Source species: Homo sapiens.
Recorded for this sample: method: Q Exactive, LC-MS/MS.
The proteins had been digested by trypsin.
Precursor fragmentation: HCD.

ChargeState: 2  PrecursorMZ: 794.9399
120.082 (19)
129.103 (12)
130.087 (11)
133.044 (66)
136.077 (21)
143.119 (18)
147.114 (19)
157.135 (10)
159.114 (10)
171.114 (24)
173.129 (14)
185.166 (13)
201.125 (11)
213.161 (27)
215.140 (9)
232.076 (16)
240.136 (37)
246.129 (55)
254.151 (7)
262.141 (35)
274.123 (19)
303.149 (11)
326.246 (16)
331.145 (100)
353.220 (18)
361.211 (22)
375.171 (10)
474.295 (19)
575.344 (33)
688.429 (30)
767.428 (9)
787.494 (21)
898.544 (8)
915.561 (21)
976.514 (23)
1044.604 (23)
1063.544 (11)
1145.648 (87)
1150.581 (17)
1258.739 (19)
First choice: VAC[Carbamidomethyl]ITEQVLTLVN[Deamidated]K
Est. probability: 99%
PTMs: carbamidomethylation on C3 and deamidation on N13
Protein match: Dolichyl-diphosphooligosaccharide--protein glycosyltransferase subunit 1 (RPN1, P04843)
Protein's organism: Homo sapiens
Neutral mass: 1587.865 Da
Order taken from the database: V1-A2
Fragment ions: 129.103: y1-18; 130.087: y1-17; 133.044: imm C(cam); 143.119: a2; 147.114: y1; 171.114: b2; 185.166: internal VL-28; 213.161: internal VL; 215.140: internal IT; 232.076: internal AC[Carbamidomethyl]; 246.129: internal C[Carbamidomethyl]I-28; 262.141: y2; 274.123: internal C[Carbamidomethyl]I; 303.149: a3; 331.145: b3; 361.211: y3; 375.171: internal C[Carbamidomethyl]IT; 474.295: y4; 575.344: y5; 688.429: y6; 787.494: y7; 915.561: y8; 1044.604: y9; 1145.648: y10; 1258.739: y11